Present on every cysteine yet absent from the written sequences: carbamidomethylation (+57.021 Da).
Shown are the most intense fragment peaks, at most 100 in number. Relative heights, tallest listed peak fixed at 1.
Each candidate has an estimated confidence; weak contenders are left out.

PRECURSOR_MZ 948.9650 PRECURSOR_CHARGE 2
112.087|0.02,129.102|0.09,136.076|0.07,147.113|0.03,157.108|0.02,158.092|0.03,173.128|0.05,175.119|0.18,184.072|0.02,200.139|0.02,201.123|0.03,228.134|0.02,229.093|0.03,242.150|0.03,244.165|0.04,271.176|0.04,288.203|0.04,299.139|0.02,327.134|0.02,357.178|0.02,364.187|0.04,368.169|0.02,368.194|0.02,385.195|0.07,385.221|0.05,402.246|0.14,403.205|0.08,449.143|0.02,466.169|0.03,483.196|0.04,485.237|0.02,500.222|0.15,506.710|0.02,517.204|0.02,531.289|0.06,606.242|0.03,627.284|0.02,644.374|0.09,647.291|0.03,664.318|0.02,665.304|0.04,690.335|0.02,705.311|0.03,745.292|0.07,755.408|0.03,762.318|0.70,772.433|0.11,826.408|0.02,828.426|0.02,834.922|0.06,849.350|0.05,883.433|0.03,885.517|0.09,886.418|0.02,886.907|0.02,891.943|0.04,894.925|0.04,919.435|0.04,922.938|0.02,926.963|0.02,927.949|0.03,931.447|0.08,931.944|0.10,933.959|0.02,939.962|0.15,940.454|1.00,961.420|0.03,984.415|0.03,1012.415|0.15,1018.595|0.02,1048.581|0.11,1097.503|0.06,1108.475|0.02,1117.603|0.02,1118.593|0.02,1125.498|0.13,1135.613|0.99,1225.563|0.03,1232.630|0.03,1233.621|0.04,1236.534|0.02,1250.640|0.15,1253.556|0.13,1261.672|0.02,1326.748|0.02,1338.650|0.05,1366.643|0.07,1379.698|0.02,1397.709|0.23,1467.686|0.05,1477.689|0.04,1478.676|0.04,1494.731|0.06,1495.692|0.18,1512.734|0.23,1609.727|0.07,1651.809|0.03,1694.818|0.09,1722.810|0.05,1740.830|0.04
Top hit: NNRDFN[+0.9840]SYIQLENLR [0.99]
PTMs: deamidation on N6
Mass error: +1.5 ppm
Bond coverage: 14 of 14
Residues whose order the peaks leave open: none
Fragment matches: precursor-NH3^2+ at 940.454; y9 at 1135.613; b6 at 762.318; y12 at 1512.734; y11 at 1397.709; y1 at 175.119; b12 at 1495.692; y10 at 1250.640; b8 at 1012.415; precursor-H2O^2+ at 939.962; b4 at 500.222; y3 at 402.246; b10 at 1253.556; b9 at 1125.498; y6 at 772.433; y8 at 1048.581; y7 at 885.517; y5 at 644.374; a14 at 1694.818; b3 at 385.195; Imm-Y at 136.076; b6-NH3 at 745.292; b13 at 1609.727; b11 at 1366.643; a9 at 1097.503; y12-H2O at 1494.731; y4 at 531.289; y13^2+ at 834.922; a12 at 1467.686; y3-NH3 at 385.221; b14 at 1722.810; b7 at 849.350; a11 at 1338.650; y2-NH3 at 271.176; y10-NH3 at 1233.621; b4-NH3 at 483.196; y2 at 288.203; internal-SYI at 364.187; y14^2+ at 891.943; y6-NH3 at 755.408; a10 at 1225.563; y13-NH3 at 1651.809; internal-IQ at 242.150; y10-H2O at 1232.630; b5 at 647.291; b2 at 229.093; y1-NH3 at 158.092; y14-NH3^2+ at 883.433; a8 at 984.415; b8^2+ at 506.710; y9-NH3 at 1118.593; b3-NH3 at 368.169; Imm-R-NH3 at 112.087; b9-NH3 at 1108.475; internal-LEN at 357.178; b10-NH3 at 1236.534; y13-NH3^2+ at 826.408; internal-QLEN at 485.237; y9-H2O at 1117.603; y1-H2O at 157.108; internal-NL-CO at 200.139; internal-NL at 228.134; y11-H2O at 1379.698; b10^2+ at 627.284

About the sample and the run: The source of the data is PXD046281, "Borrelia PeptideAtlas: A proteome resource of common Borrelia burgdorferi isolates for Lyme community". Derived from Borreliella burgdorferi. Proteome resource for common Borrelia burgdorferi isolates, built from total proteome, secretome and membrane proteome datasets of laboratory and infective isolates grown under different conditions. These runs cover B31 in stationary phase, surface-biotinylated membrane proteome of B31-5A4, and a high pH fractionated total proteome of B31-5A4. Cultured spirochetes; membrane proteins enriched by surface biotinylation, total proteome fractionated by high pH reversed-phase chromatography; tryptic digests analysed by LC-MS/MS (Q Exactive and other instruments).